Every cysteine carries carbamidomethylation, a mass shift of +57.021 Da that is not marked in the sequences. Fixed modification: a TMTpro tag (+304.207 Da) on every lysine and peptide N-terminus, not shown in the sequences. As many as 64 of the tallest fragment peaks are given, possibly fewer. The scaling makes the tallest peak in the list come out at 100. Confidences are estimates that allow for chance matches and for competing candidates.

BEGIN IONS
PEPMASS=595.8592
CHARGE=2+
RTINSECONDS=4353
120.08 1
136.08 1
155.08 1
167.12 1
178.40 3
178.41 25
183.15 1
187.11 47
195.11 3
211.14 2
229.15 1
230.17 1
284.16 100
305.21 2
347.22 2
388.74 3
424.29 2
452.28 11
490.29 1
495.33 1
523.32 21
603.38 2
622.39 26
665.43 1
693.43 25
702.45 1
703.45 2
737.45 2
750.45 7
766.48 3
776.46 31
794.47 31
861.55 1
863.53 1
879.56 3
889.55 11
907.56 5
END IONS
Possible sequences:
1) FAVATLPPA	0.99
Calculated monoisotopic mass: 1189.7032 Da
Precursor mass error: +0.6 ppm
Bonds covered: 7 of 8
Organism: Homo sapiens
Measured neutral mass: 1189.704 Da
Residues the ladder does not order: P8-A9
Fragment annotation: 120.08 = immonium F, 167.12 = internal-PP-CO, 183.15 = internal-LP-CO, 187.11 = y2, 195.11 = internal-PP, 211.14 = internal-LP, 284.16 = y3, 305.21 = whole tag, 424.29 = a1, 452.28 = b1, 495.33 = a2, 523.32 = b2, 622.39 = b3, 665.43 = a4, 693.43 = b4, 766.48 = a5, 776.46 = b5-H2O, 794.47 = b5, 879.56 = a6, 889.55 = b6-H2O, 907.56 = b6

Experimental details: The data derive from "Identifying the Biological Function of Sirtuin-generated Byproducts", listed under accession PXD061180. Taxon: Homo sapiens. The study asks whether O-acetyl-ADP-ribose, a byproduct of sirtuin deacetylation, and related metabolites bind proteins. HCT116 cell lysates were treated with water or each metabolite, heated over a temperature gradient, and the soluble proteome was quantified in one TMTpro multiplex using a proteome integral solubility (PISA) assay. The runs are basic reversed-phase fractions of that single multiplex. Conditions of this sample: strain: HCT116; material: cell lysate; extract: soluble fraction after 48-58 °C heat gradient; multiplexed treatments: water control, O-acetyl-ADP-ribose, ADP-ribose, nicotinamide, NAD, AMP (1 mM each). Cleaved with trypsin. Fragmentation by HCD; spectra measured on Orbitrap Fusion Lumos.